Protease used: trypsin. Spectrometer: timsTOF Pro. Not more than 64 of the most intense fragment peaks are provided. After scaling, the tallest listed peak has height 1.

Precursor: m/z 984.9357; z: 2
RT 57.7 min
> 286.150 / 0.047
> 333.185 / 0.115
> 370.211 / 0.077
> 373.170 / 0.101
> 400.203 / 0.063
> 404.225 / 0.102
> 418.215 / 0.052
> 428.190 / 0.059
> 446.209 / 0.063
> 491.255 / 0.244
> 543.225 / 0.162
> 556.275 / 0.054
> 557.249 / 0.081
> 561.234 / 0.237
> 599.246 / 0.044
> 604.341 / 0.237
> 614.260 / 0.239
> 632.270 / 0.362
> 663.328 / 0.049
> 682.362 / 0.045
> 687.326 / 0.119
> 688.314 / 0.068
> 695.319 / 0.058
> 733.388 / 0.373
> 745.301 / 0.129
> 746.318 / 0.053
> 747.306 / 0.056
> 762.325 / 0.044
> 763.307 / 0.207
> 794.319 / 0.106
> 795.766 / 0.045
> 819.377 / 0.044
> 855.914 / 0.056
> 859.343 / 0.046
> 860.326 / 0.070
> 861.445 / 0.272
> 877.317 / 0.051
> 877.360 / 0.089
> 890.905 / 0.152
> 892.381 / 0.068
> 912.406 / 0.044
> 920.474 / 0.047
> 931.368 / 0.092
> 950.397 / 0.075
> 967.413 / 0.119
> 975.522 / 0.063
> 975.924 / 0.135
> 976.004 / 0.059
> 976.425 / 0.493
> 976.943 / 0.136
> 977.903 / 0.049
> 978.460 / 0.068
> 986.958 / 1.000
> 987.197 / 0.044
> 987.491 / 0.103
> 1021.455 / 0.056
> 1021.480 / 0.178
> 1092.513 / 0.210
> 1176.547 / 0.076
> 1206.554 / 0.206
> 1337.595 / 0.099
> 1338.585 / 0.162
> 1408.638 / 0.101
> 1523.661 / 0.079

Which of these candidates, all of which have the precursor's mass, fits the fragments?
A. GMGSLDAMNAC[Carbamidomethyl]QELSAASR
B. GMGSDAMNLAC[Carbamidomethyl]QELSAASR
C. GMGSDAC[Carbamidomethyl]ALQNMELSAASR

A fits best. Count of matched b and y ions: 19 for A, 10 for B and 7 for C.

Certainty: 99%
Explained peaks:
mz,ion
976.425,prec-NH3++
733.388,y_7
632.270,b_7
861.445,y_8
491.255,y_5
614.260,b_7-H2O
561.234,b_6
604.341,y_6
1092.513,y_10
763.307,b_8
1206.554,y_11
1021.480,y_9
543.225,b_6-H2O
890.905,y_17++
975.924,prec-H2O++
745.301,b_8-H2O
333.185,y_3
404.225,y_4
373.170,int. GSLD
1408.638,y_13
1337.595,y_12
931.368,b_10-NH3
877.360,b_9
1523.661,y_14
860.326,b_9-NH3
446.209,b_5
428.190,b_5-H2O
418.215,a_5
859.343,b_9-H2O
762.325,y_14++